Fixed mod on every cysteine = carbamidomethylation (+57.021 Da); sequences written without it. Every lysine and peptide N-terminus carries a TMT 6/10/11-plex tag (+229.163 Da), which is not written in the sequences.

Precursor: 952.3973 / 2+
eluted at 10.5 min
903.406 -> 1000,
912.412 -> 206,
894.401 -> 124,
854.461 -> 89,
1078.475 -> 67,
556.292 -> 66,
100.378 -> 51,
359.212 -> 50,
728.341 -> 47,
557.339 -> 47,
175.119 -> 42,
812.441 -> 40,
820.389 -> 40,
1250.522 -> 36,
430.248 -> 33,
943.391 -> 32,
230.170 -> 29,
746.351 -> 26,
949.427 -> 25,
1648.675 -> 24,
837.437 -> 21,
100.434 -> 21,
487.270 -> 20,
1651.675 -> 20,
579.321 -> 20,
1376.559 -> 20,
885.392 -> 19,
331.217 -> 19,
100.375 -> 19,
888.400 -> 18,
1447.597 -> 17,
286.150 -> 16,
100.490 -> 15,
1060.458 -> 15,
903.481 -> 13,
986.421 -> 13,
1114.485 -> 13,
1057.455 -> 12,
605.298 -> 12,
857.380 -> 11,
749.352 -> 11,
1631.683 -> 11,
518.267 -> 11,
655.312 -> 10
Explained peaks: y1 +R at 175.119, y4 +SQQ at 518.267, y5 +S at 605.298, y7 +GS at 749.352, y8 +A at 820.389, y9 +E at 949.427, y10 +E at 1078.475, y12 +GD at 1250.522, b1 +E at 359.212, b2 +A at 430.248, b3 +G at 487.270, y2-17 at 286.150, y10-18 at 1060.458, y14-98 at 1376.559, y15-98 at 1447.597, b4-98 at 556.292, b6-98 at 728.341, b7-98 at 857.380, b8-98 at 986.421, b9-98 at 1057.455, b10-98 at 1114.485, b15-98 at 1631.683, a1 at 331.217, prec-98^2 at 903.406, prec-18^2 at 943.391, cleaved tag at 230.170
Sequence: EAGS[Phospho]GDEEAGSSSQQR (confidence 99%)
Calculated mass: 1902.7795 Da
Backbone bonds with an ion: 11 of 15
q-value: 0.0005
Protein match: Splicing factor Cactin (cactin, A0A8M2BFR6)
Protein's organism: Danio rerio
Observed mass: 1902.780 Da
Residues the ladder does not order: G5-D6, G10-S11, S13-Q15

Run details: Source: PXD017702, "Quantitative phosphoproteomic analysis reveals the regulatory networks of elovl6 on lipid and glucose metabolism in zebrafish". Sample origin: Danio rerio. Sample details: material: liver; extract: IMAC phosphopeptide enrichment; tmt mix: wild type and elovl6 knockout livers. The sample was digested using trypsin. Recorded with HCD fragmentation (instrument: Q Exactive Plus).